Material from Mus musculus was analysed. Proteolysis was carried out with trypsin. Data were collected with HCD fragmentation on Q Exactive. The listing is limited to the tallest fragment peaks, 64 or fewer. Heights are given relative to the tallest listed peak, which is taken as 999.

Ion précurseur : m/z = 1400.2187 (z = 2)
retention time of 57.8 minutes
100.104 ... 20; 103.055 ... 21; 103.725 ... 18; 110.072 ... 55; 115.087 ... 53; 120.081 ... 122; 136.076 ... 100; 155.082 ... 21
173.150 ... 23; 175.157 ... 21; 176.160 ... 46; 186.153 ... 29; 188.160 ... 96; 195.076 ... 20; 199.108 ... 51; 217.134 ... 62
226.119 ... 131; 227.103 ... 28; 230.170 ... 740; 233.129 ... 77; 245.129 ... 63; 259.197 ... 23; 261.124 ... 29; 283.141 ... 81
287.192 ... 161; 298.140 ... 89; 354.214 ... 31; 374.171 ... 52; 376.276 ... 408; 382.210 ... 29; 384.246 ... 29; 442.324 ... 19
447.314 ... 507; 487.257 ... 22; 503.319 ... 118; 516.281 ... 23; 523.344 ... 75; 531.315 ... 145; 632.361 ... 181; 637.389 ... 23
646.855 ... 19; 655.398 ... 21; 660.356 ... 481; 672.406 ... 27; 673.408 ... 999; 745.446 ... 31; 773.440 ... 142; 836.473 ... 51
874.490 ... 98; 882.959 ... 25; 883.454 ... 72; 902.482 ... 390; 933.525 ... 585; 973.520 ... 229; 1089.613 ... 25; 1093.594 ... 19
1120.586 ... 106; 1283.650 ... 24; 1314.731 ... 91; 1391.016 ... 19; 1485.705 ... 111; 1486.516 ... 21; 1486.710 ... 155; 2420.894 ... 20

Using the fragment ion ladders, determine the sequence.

From precursor m/z 1400.2187 and charge 2+, the neutral mass comes to 2798.423 Da.

From a start of water plus a proton (19.018), the y ions read from the C-terminal end:
y1 376.276: +357.258 = K(+229.16)
y2 447.314: +71.038 = A
y4 673.408: +226.094 = a gap that could be E + P
y5 836.473: +163.065 = Y
y6 933.525: +97.052 = P
y 1089.613: +156.088 = a gap that could be R, or G + V
y 1314.731: +225.118 = a gap that could be P + Q
The last y ion falls 1484.70 short of MH+, which corresponds to residues left unassigned

From a start of one proton (1.007), the b ions read from the N-terminal end:
b1 287.192: +286.185 = G with the terminal +229.16
b2 384.246: +97.054 = P
b3 531.315: +147.069 = F
b4 660.356: +129.041 = E
b5 773.440: +113.084 = L/I
b6 902.482: +129.042 = E
b7 973.520: +71.038 = A
b8 1120.586: +147.066 = F
b9 1283.650: +163.064 = Y
b11 1485.705: +202.055 = a gap that could be D + S

Together the steps give (+229.16)-GPFELEAFY<gap 202.055><gap 225.118><gap 156.088>PY<gap 226.094>AK(+229.16), with each open stretch written as its mass. L stands for leucine or isoleucine, which have the same mass.

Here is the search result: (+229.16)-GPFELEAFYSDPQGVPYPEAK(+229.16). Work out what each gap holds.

- SD: calculated 202.059, observed 202.055
- PQ: calculated 225.111, observed 225.118
- GV: calculated 156.090, observed 156.088
- PE: calculated 226.095, observed 226.094
The peptide's calculated mass is 2798.421 Da.

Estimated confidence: 99%
Annotated peaks: 120.081 [immonium F], 136.076 [immonium Y], 199.108 [int. PE-CO], 217.134 [int. PF-CO], 226.119 [int. PQ], 227.103 [int. PE], 230.170 [intact tag], 233.129 [int. PY-CO], 245.129 [int. PF], 259.197 [a1], 261.124 [int. PY], 283.141 [int. PQG], 287.192 [b1], 298.140 [int. PEA], 374.171 [int. PFE], 376.276 [y1], 382.210 [int. PQGV], 384.246 [b2], 447.314 [y2], 487.257 [int. PFEL], 503.319 [a3], 531.315 [b3], 632.361 [a4], 655.398 [y4-H2O], 660.356 [b4], 673.408 [y4], 745.446 [a5], 773.440 [b5], 836.473 [y5], 874.490 [a6], 902.482 [b6], 933.525 [y6], 973.520 [b7], 1089.613 [y8], 1120.586 [b8], 1283.650 [b9], 1314.731 [y10], 1485.705 [b11], 1486.710 [b11+i]